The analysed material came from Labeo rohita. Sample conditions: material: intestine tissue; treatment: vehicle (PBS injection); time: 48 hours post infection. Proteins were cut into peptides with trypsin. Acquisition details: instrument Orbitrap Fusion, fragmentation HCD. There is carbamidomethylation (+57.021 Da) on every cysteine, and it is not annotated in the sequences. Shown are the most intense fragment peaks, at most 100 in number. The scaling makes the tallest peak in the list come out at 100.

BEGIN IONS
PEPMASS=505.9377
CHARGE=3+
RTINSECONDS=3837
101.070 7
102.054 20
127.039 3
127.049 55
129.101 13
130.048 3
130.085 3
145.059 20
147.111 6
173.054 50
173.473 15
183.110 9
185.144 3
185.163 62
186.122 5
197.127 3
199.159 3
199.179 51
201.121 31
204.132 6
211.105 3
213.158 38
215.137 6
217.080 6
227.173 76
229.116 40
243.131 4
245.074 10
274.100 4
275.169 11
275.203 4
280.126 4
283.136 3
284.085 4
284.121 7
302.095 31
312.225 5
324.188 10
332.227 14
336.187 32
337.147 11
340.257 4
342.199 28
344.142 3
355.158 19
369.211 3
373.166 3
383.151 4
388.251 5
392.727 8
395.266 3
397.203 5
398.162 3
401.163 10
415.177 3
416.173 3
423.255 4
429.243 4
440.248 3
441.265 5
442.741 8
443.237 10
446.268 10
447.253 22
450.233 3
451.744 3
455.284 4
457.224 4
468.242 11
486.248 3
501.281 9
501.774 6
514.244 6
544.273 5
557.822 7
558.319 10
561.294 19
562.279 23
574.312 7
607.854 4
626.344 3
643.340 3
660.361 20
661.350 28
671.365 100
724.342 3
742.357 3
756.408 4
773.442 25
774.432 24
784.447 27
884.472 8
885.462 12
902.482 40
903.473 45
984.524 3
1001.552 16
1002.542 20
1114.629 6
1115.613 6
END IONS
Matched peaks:
147.111: y1 +K
275.203: y2 +K
332.227: y3 +G
447.253: y4 +N[+0.9840]
562.279: y5 +D
661.350: y6 +V
774.432: y7 +L
903.473: y8 +E
1002.542: y9 +V
501.774: y9++
1115.613: y10 +L
558.319: y10++
607.854: y11++ +V
173.054: b2 +GD
302.095: b3 +E
401.163: b4 +V
514.244: b5 +L
742.357: b7 +VE
129.101: y1-H2O
130.085: y1-NH3
429.243: y4-H2O
544.273: y5-H2O
643.340: y6-H2O
756.408: y7-H2O
885.462: y8-H2O
443.237: y8-H2O++
984.524: y9-H2O
284.085: b3-H2O
383.151: b4-H2O
724.342: b7-H2O
145.059: a2
274.100: a3
312.225: internal VLV
324.188: internal EVL-H2O
342.199: internal EVL
344.142: internal DEV
416.173: internal DN[+0.9840]GK
441.265: internal EVLV
455.284: internal LVEL
457.224: internal DEVL
102.054: imm E
Sequence: GDEVLVELVDN[+0.9840]GKK (0.95)
Modified residues: deamidation on N11
Elemental formula: C65H110N16O25
Error: +5.6 ppm
Matched intensity: 35%
Cleavages seen: 12 of 13
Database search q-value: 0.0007
From protein: Myosin-11-like isoform X1 (ROHU_015601, A0A498NNZ3)
Location: 54-67
Taxon: Labeo rohita
Order not shown by the fragments: G1-D2